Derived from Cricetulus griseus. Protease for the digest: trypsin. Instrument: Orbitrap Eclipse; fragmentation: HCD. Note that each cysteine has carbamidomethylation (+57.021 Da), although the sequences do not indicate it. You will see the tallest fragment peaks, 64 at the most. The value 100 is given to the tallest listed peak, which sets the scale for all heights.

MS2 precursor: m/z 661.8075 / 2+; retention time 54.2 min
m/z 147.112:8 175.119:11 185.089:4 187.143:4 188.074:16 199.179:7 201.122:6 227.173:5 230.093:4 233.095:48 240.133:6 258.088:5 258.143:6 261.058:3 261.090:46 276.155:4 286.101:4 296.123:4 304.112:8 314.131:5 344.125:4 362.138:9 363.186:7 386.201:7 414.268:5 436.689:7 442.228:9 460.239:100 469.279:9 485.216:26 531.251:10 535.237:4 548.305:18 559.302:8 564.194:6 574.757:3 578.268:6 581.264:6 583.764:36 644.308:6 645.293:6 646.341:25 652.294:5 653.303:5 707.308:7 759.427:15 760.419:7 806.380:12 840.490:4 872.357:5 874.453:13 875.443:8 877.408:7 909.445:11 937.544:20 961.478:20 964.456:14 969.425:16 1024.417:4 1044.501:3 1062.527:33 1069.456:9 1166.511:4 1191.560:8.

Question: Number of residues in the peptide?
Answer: 12 residues in total.

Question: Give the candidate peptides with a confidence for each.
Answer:
1) METSDISVPSEK | 99%

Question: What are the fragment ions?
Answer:
y1: 147.112
internal IS: 201.122
a2: 233.095
y2-H2O: 258.143
b2: 261.090
y2: 276.155
internal TSD-H2O: 286.101
internal PSE-H2O: 296.123
internal TSD: 304.112
internal PSE: 314.131
b3-H2O: 344.125
b3: 362.138
y3: 363.186
y4-H2O: 442.228
y4: 460.239
y5: 559.302
b5: 564.194
y6: 646.341
prec-NH3++: 653.303
y7: 759.427
y8: 874.453
y9: 961.478
y10-H2O: 1044.501
y10: 1062.527
y11: 1191.560

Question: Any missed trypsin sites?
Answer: Zero missed sites.